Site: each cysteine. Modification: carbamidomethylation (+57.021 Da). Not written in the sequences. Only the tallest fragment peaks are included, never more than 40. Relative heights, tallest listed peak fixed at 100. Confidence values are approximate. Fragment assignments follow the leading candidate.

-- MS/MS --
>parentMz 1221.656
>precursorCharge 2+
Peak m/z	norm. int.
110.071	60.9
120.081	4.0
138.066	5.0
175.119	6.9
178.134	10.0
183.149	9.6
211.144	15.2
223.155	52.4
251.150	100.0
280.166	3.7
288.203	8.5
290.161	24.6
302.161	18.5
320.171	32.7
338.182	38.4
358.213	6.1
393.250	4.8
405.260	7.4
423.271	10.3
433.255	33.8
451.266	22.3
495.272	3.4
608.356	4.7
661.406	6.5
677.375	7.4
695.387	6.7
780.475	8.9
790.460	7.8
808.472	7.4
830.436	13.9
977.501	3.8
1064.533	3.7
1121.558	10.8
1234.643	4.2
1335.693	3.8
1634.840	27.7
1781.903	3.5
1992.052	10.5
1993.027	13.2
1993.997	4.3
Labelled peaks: y1 at 175.119; y2 at 288.203; y7 at 830.436; y8 at 977.501; y9 at 1064.533; y10 at 1121.558; y11 at 1234.643; y12 at 1335.693; y15 at 1634.840; y16 at 1781.903; y18 at 1992.052; b2 at 251.150; b3 at 338.182; b4 at 451.266; b6 at 661.406; b7 at 808.472; b3-18 at 320.171; b4-18 at 433.255; b7-18 at 790.460; a2 at 223.155; a4 at 423.271; a7 at 780.475; int(LP-28) at 183.149; int(LP) at 211.144; int(PLF) at 358.213; imm(H) at 110.071; imm(F) at 120.081
First choice: HLSLPLFPTTTIGSFPQTSEIR (near certain)
Modifications: none | Molecular formula: C112H176N28O33 | Calculated monoisotopic mass: 2441.2955 Da | Share of listed intensity explained: 82% | Protein: 5-methyltetrahydropteroyltriglutamate--homocysteine S-methyltransferase (met-8, Q1K5P6) | Species: Neurospora crassa | Neutral mass: 2441.297 Da | Order not shown by the fragments: H1-L2, P5-L6, P8-T10, P16-E20

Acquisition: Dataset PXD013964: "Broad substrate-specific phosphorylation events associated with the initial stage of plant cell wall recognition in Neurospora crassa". The specimen is from Neurospora crassa. The sample: strain: FGSC 2489; genotype: wild type; medium: Vogel's salts, pre-grown on 2% sucrose; treatment: glucomannodextrins; dose: 2 mM; time: 2 minute. The digesting enzyme was trypsin. Acquisition was done on Q Exactive.